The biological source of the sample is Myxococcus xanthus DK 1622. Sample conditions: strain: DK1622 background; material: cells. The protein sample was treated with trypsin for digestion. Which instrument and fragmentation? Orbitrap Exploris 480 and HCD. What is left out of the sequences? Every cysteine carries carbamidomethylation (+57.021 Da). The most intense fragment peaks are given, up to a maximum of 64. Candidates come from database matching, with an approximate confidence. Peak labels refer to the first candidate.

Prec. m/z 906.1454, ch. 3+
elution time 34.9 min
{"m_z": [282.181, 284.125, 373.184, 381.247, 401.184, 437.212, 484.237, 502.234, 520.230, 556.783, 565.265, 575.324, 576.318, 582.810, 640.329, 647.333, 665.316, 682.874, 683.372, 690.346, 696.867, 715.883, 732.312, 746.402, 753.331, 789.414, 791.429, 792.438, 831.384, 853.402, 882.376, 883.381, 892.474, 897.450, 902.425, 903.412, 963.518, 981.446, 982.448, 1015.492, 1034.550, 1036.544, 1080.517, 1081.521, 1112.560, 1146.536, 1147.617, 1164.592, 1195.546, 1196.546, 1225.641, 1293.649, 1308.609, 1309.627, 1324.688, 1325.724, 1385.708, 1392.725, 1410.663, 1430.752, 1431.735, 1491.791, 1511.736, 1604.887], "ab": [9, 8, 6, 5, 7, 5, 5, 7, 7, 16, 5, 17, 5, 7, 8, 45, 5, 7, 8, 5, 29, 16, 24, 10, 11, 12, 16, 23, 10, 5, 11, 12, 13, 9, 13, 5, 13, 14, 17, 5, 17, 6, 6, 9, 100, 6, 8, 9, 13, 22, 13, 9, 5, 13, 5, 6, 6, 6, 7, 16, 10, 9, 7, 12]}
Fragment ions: 520.230 (y4), 732.312 (y6 +PD), 831.384 (y7 +V), 902.425 (y8 +A), 1015.492 (y9 +L), 1112.560 (y10 +P), 556.783 (y10++), 1225.641 (y11 +I), 792.438 (b8), 1036.544 (b10 +PF), 582.810 (b11++ +Q), 1293.649 (b12 +E), 647.333 (b12++), 1392.725 (b13 +V), 696.867 (b13++), 1491.791 (b14 +V), 746.402 (b14++), 1604.887 (b15 +I), 401.184 (y3-H2O), 282.181 (internal PLA), 373.184 (internal QPF), 381.247 (internal PLAV)
Top hit: LALAHTGQPFQEVVIPLAVPDTEDR
Estimated probability: 0.99
Other contenders: none
Mods: none; Elemental formula: C122H194N32O38; Precursor neutral mass: 2715.414 Da